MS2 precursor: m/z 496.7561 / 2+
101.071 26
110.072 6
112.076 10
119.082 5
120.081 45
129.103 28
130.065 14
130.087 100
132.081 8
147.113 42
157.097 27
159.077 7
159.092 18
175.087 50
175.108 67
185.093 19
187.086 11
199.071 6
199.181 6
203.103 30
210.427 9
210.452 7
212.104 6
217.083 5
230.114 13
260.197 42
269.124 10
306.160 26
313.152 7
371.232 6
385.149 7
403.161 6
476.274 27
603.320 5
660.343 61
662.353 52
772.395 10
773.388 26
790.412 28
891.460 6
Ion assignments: y1+ +K 147.113 | y2+ +I 260.197 | y4+ +SE 476.274 | y5+ +W 662.353 | y6+ +Q 790.412 | y7+ +T 891.460 | b2+ +TT 203.103 | y1-H2O+ 129.103 | y1-NH3+ 130.087 | y3-H2O+ 371.232 | y6-H2O+ 772.395 | y6-NH3+ 773.388 | b2-H2O+ 185.093 | b3-H2O+ 313.152 | a2+ 175.108 | int SE-H2O 199.071 | int TQ-H2O 212.104 | int SE 217.083 | int TQ 230.114 | int WSE-H2O 385.149 | int WSE 403.161 | immonium Q 101.071 | immonium W 159.092
Top candidate: TTQWSEIK
Estimated probability: 99%
Mods: none
Theoretical neutral mass: 991.4975 Da
Precursor error: +0.2 ppm
Explained intensity: 65%
Taxon: Bacillus subtilis
Neutral mass: 991.498 Da

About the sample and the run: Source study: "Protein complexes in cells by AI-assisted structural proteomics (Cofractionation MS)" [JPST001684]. The analysed material came from Bacillus subtilis subsp. subtilis str. 168. Recorded for this sample: strain: 168. The digesting enzyme was trypsin. Instrument of acquisition: Q Exactive.